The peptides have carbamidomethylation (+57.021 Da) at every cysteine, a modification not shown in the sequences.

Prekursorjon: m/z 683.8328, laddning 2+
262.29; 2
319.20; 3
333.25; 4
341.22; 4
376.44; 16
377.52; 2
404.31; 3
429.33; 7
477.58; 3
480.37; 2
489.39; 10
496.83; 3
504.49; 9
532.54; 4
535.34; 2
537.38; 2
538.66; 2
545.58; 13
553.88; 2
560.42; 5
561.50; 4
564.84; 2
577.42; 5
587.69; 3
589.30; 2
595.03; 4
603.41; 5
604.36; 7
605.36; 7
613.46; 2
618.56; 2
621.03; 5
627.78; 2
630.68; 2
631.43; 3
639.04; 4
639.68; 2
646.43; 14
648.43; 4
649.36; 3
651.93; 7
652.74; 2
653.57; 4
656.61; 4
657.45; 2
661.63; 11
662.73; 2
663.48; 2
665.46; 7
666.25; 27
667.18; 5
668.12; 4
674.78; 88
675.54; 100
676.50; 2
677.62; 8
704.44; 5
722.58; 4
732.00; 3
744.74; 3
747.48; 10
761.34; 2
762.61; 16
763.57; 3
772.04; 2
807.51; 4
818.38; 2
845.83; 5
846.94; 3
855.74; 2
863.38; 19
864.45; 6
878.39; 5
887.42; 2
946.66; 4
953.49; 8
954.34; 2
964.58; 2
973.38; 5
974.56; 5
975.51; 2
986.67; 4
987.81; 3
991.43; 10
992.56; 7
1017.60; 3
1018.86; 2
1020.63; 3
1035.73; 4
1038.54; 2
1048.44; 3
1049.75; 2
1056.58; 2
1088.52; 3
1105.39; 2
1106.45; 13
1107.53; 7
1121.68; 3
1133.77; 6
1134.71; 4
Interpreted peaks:
* 262.29 = y2+
* 319.20 = y3+
* 376.44 = y4+
* 489.39 = y5+
* 560.42 = y6+
* 762.61 = y8+
* 863.38 = y9+
* 1106.45 = y11+
* 504.49 = b4+
* 605.36 = b5+
* 807.51 = b7+
* 878.39 = b8+
* 991.43 = b9+
* 577.42 = a5+
* 674.78 = prec-H2O++
* 377.52 = y4+ isotope
* 763.57 = y8+ isotope
* 864.45 = y9+ isotope
* 1107.53 = y11+ isotope
Likeliest peptide: LFNETSDALGGSR - almost certain
PTMs: none | Chemical formula: C57H91N17O22 | Theoretical neutral mass: 1365.6525 Da | Error: -1.0 ppm | Intensity explained: 35% | Cleavages seen: 8 of 12 | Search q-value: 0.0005 | Precursor neutral mass: 1365.651 Da

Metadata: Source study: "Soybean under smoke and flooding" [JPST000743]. Sample conditions: organism: Glycine max. The protease used was trypsin. Run on LTQ Orbitrap. Fragment m/z values are accurate only to about 0.5.